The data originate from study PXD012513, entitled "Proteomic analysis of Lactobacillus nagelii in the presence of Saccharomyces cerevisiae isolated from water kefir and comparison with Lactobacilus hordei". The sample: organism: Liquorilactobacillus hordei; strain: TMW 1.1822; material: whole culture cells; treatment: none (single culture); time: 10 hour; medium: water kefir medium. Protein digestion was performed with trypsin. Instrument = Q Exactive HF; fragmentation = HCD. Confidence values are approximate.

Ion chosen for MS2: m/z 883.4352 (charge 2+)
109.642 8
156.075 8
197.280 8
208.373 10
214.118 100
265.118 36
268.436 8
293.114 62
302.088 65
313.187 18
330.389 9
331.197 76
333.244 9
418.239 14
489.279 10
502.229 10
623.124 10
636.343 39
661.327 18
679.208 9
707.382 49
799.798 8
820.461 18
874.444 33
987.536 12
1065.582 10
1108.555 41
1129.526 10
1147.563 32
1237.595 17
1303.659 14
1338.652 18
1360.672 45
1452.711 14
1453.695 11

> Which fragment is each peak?
331.197 (y3); 661.327 (y6); 874.444 (y8); 987.536 (y9); 1147.563 (y10); 1303.659 (y12); 1360.672 (y13); 293.114 (b2); 313.187 (y3-H2O); 502.229 (b5-H2O); 265.118 (a2)

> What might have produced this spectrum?
EYIGGVC(cam)LNVGC(cam)IPSK
Reliability: high, 99%
Likely also present: VNVNTEC(cam)QLAFAAATR (2+), giving 214.118 (b2); 418.239 (y4); 489.279 (y5); 636.343 (y6); 707.382 (y7); 1108.555 (y10); 1129.526 (b10); 1237.595 (y11); 1338.652 (y12)